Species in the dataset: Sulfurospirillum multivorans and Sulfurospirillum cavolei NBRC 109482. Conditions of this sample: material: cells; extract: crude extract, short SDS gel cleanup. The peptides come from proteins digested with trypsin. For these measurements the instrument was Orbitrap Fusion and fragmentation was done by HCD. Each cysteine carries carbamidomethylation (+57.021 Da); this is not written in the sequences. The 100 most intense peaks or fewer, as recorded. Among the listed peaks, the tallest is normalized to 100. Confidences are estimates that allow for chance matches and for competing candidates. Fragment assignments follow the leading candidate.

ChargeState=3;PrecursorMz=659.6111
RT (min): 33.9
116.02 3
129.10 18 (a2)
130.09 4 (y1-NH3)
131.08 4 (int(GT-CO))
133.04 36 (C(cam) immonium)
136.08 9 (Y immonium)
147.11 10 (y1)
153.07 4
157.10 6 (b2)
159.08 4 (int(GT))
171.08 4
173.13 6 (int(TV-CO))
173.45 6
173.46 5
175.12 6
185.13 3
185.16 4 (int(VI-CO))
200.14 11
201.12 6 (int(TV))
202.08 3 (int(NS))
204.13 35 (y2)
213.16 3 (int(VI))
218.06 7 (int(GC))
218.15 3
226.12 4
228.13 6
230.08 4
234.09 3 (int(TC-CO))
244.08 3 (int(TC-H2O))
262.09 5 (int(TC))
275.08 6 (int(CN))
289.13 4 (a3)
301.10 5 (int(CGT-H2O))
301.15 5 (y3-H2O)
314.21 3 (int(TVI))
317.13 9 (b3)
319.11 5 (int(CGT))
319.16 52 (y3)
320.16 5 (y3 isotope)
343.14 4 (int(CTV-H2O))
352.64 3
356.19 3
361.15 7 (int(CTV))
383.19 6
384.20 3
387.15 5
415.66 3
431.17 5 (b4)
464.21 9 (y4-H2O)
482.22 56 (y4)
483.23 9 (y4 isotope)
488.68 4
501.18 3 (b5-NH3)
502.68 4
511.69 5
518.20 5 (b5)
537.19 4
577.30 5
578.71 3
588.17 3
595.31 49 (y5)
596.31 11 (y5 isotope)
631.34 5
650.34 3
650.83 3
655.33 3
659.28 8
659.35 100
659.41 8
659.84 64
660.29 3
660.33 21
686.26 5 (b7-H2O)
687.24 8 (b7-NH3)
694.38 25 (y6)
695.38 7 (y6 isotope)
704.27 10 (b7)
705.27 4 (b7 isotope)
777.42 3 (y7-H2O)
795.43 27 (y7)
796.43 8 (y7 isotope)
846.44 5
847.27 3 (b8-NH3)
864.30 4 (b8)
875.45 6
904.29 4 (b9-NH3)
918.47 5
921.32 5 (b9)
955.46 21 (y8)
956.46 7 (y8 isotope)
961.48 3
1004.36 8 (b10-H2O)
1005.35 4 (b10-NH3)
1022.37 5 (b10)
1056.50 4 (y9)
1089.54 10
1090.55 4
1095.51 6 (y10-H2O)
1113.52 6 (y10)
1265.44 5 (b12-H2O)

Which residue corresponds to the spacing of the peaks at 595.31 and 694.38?
Measured gap 99.07 versus residue mass 99.07: a match to valine (V).

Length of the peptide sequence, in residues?
It has 18 residues.

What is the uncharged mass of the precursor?
(m/z − 1.00728) × 3 = 1975.811 Da.

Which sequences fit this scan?
* VGCNSGECGTCTVIYN[Deamidated]GK (99%)

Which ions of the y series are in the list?
y1, y2, y3, y4, y5, y6, y7, y8, y9 and y10.

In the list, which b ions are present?
b2, b3, b4, b5, b7, b8, b9 and b10.